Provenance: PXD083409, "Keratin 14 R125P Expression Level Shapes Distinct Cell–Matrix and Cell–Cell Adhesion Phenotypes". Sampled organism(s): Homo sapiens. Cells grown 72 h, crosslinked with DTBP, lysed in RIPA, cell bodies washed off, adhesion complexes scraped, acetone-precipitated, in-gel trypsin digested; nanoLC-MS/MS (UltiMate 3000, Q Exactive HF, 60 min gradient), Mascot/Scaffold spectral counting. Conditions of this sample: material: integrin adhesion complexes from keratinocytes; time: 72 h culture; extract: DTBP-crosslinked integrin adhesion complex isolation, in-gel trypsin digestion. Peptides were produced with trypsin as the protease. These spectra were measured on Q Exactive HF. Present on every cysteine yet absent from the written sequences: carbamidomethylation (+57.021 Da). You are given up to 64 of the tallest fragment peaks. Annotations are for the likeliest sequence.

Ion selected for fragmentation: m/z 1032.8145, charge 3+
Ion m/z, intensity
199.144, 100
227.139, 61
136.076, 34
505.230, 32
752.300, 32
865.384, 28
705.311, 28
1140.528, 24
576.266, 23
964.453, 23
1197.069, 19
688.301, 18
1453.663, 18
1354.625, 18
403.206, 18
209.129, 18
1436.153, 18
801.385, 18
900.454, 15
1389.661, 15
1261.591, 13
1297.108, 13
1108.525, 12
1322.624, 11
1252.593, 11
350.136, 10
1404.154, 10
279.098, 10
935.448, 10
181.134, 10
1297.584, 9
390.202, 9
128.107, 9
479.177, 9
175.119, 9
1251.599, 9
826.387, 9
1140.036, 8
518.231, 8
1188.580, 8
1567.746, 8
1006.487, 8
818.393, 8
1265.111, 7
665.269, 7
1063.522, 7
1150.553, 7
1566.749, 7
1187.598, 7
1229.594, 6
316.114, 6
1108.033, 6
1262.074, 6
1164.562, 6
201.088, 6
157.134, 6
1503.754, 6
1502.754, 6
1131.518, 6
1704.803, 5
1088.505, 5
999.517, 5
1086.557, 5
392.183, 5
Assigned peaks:
199.144 a2
227.139 b2
136.076 imm(Y)
505.230 b4
752.300 y6
865.384 y7
705.311 b6
576.266 b5
964.453 y8
688.301 y6-64
1453.663 y13
403.206 y3
209.129 b2-18
801.385 y7-64
900.454 y8-64
1389.661 y13-64
1252.593 y11 13C
350.136 int YDA
279.098 int YD
390.202 b3
479.177 int YDAE
175.119 y1
1251.599 y11
518.231 y4
1567.746 y14 13C
818.393 b7
665.269 y5
1063.522 y9
1150.553 y10
1566.749 y14
1187.598 y11-64
316.114 int DAE
1164.562 b21-17^2+
201.088 int AE
1503.754 y14-64 13C
1502.754 y14-64
1131.518 y20-17^2+
999.517 y9-64
1086.557 y10-64
392.183 int LYD
Top hit: [+42.0106]-ALYDAELSQMQTHISDTSVVLSM[+15.9949]DNNR
How sure: strong
Theoretical neutral mass: 3095.4176 Da | Precursor error: +1.3 ppm | Explained intensity: 72% | Measured neutral mass: 3095.422 Da | Stretches of unproven order: A1-L2, S8-H13, S15-D16